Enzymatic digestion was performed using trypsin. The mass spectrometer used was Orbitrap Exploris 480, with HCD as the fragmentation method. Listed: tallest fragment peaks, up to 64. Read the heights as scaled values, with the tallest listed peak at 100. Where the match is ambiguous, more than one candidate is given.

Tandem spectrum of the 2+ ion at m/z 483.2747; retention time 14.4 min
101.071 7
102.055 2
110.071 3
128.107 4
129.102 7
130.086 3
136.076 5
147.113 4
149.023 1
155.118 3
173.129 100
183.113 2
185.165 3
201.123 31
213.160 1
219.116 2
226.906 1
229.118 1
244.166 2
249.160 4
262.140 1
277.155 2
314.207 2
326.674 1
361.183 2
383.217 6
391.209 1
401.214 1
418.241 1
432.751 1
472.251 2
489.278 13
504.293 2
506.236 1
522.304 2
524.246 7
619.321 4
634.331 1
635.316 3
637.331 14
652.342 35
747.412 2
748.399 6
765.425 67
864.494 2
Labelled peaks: 129.102 (y1-H2O) | 130.086 (y1-NH3) | 136.076 (Imm-Y) | 147.113 (y1) | 173.129 (a2) | 183.113 (b2-H2O) | 185.165 (internal VL-CO) | 201.123 (b2) | 213.160 (internal VL) | 249.160 (internal LY-CO) | 262.140 (y2) | 277.155 (internal LY) | 314.207 (b3) | 326.674 (y5^2) | 383.217 (y6^2) | 391.209 (internal YAR) | 401.214 (y3-NH3) | 418.241 (y3) | 432.751 (y7^2) | 472.251 (y4-NH3) | 489.278 (y4) | 504.293 (internal LYAR) | 506.236 (internal YARD) | 634.331 (y5-H2O) | 635.316 (y5-NH3) | 652.342 (y5) | 747.412 (y6-H2O) | 748.399 (y6-NH3) | 765.425 (y6) | 864.494 (y7)
Best candidate: TVLYARDK, probability 0.50 or TVIYARDK, probability 0.50
I/L variants: identical fragment masses.
Neutral mass: 964.535 Da